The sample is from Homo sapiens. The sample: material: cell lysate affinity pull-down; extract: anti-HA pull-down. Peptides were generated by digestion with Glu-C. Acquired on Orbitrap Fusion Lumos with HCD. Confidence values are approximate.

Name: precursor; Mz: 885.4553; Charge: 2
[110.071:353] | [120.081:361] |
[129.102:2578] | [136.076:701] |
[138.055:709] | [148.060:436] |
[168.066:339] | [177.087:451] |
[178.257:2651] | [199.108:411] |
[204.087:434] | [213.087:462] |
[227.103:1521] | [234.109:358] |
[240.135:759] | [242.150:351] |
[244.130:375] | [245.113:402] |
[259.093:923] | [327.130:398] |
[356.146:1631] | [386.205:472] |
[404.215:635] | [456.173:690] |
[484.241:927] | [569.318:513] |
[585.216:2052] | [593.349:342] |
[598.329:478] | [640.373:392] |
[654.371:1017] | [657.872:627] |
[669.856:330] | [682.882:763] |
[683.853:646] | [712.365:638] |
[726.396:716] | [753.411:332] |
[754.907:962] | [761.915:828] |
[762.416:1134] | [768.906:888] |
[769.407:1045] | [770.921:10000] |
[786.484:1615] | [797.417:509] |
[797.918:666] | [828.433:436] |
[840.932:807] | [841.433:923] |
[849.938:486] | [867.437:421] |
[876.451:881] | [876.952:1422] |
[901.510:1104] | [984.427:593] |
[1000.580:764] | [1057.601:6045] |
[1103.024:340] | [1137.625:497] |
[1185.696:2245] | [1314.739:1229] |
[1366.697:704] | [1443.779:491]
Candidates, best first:
* GGDPEEKGVDRLLGLGSA	99%
Error: +0.3 ppm; Matched intensity: 73%; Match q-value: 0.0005; Order not fixed by the main ion series: R11-L13
Ions assigned: [(177.087, "y2"), (199.108, "PE-CO internal"), (213.087, "DP internal"), (227.103, "PE internal"), (234.109, "y3"), (259.093, "EE internal"), (327.130, "b4"), (356.146, "PEE internal"), (386.205, "y5-H2O"), (404.215, "y5"), (456.173, "b5"), (484.241, "PEEK internal"), (585.216, "b6"), (593.349, "y12++"), (657.872, "y13++"), (683.853, "b13++"), (712.365, "b14++"), (761.915, "y15-H2O++"), (762.416, "y15-H2O++ iso1"), (768.906, "b15++"), (769.407, "b15++ iso1"), (770.921, "y15++"), (786.484, "y8"), (797.417, "b16++"), (797.918, "b16++ iso1"), (828.433, "y16++"), (840.932, "b17++"), (841.433, "b17++ iso1"), (876.451, "prec-H2O++"), (876.952, "prec-H2O++ iso1"), (901.510, "y9"), (984.427, "b10"), (1000.580, "y10"), (1057.601, "y11"), (1185.696, "y12"), (1314.739, "y13"), (1366.697, "b13"), (1443.779, "y14")]